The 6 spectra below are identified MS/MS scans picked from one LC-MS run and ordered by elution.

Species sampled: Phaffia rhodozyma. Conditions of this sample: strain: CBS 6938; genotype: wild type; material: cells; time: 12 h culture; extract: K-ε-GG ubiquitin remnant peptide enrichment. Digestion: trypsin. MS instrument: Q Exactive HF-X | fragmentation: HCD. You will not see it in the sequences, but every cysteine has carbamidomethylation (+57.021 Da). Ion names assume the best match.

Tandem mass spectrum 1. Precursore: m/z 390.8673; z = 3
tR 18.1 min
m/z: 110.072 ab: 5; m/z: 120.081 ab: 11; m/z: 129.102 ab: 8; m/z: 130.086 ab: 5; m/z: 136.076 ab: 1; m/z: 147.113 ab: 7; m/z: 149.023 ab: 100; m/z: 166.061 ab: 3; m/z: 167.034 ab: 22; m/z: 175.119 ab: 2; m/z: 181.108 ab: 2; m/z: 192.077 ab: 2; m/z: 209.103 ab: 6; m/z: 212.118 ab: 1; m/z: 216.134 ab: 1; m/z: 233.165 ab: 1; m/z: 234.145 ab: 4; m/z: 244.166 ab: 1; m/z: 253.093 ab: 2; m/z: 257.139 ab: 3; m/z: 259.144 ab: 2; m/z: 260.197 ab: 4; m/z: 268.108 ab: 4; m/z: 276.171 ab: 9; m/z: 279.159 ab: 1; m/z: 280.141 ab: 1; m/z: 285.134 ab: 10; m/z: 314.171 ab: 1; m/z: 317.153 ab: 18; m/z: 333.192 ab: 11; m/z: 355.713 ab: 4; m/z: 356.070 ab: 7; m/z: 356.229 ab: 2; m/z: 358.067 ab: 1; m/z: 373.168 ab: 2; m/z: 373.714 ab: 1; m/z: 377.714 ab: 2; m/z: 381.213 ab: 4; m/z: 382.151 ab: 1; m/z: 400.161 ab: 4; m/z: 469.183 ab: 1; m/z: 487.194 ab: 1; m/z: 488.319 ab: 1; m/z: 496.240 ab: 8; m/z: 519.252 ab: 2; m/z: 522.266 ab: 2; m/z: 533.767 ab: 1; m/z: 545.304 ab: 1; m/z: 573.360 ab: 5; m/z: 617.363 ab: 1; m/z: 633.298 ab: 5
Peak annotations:
  175.119 y1+ +R
  488.319 y4+ +LLS
  617.363 y5+ +E
  377.714 y6++ +H
  533.767 y9-NH3++
  110.072 imm. H
Putative peptide: SQSNHELLSR (0.90)
Modified residues: none
Monoisotopic mass: 1169.5789 Da

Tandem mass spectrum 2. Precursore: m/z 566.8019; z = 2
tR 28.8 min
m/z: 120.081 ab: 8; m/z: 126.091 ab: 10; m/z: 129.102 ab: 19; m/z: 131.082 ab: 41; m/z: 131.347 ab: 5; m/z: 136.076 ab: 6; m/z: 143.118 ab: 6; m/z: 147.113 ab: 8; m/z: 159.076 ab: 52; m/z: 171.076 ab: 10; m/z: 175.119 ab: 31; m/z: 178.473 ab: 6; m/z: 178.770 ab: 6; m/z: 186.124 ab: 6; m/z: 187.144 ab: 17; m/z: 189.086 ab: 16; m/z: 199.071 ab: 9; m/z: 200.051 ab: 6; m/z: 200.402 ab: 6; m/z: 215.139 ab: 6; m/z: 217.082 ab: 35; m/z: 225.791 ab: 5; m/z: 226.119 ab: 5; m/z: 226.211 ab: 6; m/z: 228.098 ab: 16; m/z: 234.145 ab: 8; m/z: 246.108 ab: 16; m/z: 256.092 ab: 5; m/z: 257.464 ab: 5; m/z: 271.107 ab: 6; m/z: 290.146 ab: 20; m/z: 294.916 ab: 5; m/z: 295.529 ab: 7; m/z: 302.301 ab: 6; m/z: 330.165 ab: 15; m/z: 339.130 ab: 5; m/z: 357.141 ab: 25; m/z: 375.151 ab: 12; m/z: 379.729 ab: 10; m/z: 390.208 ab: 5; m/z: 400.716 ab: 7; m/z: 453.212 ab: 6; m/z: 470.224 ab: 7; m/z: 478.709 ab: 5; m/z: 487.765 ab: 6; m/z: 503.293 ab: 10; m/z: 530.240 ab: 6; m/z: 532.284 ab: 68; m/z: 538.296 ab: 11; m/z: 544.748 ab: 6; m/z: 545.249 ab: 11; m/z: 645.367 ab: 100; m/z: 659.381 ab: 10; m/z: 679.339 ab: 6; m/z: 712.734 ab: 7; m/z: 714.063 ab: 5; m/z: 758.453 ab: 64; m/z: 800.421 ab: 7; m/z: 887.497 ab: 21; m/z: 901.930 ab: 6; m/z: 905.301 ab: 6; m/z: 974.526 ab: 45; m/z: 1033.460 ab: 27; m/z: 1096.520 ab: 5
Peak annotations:
  175.119 y1+ +R
  290.146 y2+ +D
  532.284 y3+ +K(+114.04)
  645.367 y4+ +L
  758.453 y5+ +L
  379.729 y5++
  887.497 y6+ +E
  974.526 y7+ +S
  487.765 y7++
  159.076 b2+ +SA
  246.108 b3+ +S
  375.151 b4+ +E
  228.098 b3-H2O+
  357.141 b4-H2O+
  470.224 b5-H2O+
  131.082 a2+
  189.086 SE-CO internal
  199.071 SE-H2O internal
  217.082 SE internal
  330.165 SEL internal
Putative peptide: SASELLK(+114.04)DR (0.99)
Modified residues: a diglycine remnant of ubiquitin on K7
Monoisotopic mass: 1131.5884 Da

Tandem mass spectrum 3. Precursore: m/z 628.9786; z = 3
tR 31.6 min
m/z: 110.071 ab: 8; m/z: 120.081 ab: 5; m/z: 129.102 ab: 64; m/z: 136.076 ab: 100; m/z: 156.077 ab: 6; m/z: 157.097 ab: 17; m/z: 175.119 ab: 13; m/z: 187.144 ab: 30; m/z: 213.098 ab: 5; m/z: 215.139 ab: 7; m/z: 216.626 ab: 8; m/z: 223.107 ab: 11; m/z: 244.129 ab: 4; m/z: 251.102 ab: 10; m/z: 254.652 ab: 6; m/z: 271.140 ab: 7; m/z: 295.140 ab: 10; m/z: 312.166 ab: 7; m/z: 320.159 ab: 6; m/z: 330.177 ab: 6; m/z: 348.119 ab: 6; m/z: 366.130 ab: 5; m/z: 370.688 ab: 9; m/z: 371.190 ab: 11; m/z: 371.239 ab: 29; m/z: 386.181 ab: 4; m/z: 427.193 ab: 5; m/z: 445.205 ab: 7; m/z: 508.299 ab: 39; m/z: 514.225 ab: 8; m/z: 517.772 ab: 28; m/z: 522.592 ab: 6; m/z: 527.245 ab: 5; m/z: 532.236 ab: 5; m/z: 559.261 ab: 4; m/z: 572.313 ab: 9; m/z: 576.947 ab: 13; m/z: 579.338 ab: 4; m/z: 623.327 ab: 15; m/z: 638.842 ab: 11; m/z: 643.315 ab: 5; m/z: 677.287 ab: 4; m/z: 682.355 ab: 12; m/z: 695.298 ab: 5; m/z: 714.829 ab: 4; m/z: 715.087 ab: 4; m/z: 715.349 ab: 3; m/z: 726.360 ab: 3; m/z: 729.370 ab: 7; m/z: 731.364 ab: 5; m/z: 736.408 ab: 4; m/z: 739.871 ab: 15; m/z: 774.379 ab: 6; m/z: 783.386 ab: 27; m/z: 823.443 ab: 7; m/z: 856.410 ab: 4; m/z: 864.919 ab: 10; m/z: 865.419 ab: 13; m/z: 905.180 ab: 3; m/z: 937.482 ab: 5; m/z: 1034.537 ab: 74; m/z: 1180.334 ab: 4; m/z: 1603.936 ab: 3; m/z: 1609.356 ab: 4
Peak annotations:
  175.119 y1+ +R
  371.239 y3+ +PV
  508.299 y4+ +H
  254.652 y4++
  623.327 y5+ +D
  312.166 y5++
  736.408 y6+ +I
  823.443 y7+ +S
  937.482 y8+ +N
  1034.537 y9+ +P
  517.772 y9++
  638.842 y10++ +K(+114.04)
  682.355 y11++ +S
  739.871 y12++ +D
  783.386 y13++ +S
  522.592 y13+++
  864.919 y14++ +Y
  576.947 y14+++
  157.097 b2+ +GV
  320.159 b3+ +Y
  731.364 y12-NH3++
  774.379 y13-H2O++
  856.410 y14-NH3++
  129.102 a2+
  223.107 YS-CO internal
  251.102 YS internal
  330.177 SK(+114.04) internal
  348.119 YSD-H2O internal
  366.130 YSD internal
  427.193 DSK(+114.04)-H2O internal
  445.205 DSK(+114.04) internal
  527.245 PNSID internal
  532.236 SDSK(+114.04) internal
  110.071 imm. H
  136.076 imm. Y
  865.419 y14++ 13C
Putative peptide: GVYSDSK(+114.04)PNSIDHPVR (0.99)
Modified residues: a diglycine remnant of ubiquitin on K7
Monoisotopic mass: 1883.9126 Da

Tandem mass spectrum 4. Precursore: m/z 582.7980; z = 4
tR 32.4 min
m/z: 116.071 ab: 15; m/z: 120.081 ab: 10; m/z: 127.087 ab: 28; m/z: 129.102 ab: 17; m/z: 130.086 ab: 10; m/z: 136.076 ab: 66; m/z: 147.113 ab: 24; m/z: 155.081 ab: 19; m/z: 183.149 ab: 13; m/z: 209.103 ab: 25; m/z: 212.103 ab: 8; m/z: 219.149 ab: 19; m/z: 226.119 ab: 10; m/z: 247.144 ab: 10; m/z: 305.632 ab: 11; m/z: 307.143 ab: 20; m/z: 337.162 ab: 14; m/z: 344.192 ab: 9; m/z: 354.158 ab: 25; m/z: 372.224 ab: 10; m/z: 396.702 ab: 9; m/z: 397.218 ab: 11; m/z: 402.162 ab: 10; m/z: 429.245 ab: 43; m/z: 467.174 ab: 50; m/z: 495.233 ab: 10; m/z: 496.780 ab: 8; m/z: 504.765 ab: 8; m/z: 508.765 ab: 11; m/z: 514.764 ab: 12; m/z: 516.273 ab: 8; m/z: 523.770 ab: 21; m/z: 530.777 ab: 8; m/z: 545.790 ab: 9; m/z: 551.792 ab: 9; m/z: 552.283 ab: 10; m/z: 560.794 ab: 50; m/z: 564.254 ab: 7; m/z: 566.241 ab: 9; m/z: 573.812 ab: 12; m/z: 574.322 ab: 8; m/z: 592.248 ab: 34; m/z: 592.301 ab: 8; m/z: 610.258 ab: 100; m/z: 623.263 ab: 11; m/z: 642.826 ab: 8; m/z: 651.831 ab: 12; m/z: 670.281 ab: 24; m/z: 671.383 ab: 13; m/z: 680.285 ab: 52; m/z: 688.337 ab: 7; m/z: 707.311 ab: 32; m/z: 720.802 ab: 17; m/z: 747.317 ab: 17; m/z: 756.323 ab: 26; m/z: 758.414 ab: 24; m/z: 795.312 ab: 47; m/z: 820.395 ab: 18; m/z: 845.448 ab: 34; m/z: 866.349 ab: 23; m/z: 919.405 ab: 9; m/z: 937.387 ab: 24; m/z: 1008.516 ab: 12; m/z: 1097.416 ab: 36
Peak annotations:
  147.113 y1+ +K
  372.224 y3+ +PQ
  429.245 y4+ +G
  671.383 y5+ +K(+114.04)
  758.414 y6+ +S
  845.448 y7+ +S
  1008.516 y8+ +Y
  155.081 b2+ +GP
  516.273 b10++
  129.102 y1-H2O+
  130.086 y1-NH3+
  651.831 b13-H2O++
  820.395 b16-H2O++
  127.087 a2+
  397.218 K(+114.04)GP internal
  136.076 imm. Y
Putative peptide: GPNGPNRPQLSTTYSSK(+114.04)GPQK (0.90)
Modified residues: a diglycine remnant of ubiquitin on K17
Monoisotopic mass: 2327.1618 Da

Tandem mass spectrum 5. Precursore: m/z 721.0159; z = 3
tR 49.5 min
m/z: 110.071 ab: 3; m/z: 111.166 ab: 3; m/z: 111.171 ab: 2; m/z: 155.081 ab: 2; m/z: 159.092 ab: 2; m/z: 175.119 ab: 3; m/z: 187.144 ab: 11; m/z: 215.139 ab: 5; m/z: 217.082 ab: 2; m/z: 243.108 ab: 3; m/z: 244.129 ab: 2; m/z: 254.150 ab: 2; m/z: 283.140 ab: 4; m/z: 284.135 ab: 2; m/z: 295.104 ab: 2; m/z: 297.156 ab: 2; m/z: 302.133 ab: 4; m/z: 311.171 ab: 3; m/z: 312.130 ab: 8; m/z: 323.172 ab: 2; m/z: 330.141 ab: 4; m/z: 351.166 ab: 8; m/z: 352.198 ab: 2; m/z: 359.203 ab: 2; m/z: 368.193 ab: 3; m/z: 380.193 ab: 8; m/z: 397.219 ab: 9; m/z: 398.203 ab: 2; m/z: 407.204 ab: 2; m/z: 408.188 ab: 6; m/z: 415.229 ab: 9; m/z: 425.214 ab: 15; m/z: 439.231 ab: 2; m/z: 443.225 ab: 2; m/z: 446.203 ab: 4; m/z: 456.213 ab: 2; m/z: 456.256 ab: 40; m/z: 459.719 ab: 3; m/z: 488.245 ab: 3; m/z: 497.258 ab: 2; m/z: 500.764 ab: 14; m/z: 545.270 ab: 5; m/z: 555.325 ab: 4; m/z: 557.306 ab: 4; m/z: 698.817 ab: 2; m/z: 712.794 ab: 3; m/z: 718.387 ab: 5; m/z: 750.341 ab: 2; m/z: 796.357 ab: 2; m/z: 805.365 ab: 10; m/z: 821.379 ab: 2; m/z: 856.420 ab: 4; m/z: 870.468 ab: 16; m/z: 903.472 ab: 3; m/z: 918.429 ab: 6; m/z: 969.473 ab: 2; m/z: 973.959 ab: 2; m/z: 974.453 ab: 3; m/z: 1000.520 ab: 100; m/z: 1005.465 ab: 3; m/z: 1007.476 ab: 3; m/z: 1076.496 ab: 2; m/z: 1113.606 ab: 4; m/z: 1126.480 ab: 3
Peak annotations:
  175.119 y1+ +R
  359.203 y3+ +SP
  488.245 y4+ +E
  750.341 y6+ +FD
  821.379 y7+ +A
  918.429 y8+ +P
  459.719 y8++
  1005.465 y9+ +S
  1076.496 y10+ +A
  805.365 y15++
  973.959 y18++ +LSH
  215.139 b2+ +TI
  796.357 y15-H2O++
  187.144 a2+
  110.071 imm. H
  974.453 y18++ 13C
Putative peptide: TILSHPPDHSASPAFDESPR (0.90)
Modified residues: none
Monoisotopic mass: 2160.0236 Da

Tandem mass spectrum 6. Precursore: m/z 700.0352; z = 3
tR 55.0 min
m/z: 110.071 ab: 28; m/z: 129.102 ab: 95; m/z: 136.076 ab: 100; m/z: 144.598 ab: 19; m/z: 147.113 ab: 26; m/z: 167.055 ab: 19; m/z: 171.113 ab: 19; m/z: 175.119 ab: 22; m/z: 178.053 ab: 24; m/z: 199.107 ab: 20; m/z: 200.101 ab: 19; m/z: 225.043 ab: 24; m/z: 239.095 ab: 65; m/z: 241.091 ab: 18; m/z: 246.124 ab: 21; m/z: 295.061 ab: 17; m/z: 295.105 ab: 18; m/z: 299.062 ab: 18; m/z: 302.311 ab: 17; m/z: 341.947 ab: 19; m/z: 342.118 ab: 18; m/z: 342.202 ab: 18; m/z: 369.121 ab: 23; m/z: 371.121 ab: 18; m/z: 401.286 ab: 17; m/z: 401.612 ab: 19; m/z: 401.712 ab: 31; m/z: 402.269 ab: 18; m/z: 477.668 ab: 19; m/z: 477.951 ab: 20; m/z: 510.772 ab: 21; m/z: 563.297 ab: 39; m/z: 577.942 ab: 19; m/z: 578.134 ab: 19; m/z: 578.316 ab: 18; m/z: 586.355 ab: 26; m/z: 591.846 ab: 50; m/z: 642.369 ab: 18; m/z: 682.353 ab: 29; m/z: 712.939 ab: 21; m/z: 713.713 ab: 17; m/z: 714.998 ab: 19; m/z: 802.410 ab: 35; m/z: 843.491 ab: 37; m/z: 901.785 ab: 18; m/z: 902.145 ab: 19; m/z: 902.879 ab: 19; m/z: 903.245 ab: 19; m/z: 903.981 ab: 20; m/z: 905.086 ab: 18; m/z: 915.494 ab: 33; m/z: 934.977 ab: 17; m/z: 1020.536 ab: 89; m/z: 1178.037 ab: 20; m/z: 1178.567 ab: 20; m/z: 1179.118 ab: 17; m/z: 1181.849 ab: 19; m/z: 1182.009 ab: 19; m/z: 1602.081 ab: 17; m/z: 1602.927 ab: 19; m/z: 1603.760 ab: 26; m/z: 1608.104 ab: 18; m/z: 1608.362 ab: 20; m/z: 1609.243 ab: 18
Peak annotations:
  147.113 y1+ +K
  1020.536 y9+
  510.772 y9++
  934.977 y17++
  802.410 b8+
  401.712 b8++
  915.494 b9+ +I
  129.102 y1-H2O+
  199.107 b4-NH3++
  110.071 imm. H
  136.076 imm. Y
Putative peptide: KTPSVAAM(+15.99)IYPFGGHHIQK (0.90)
Modified residues: oxidation on M8
Monoisotopic mass: 2097.0830 Da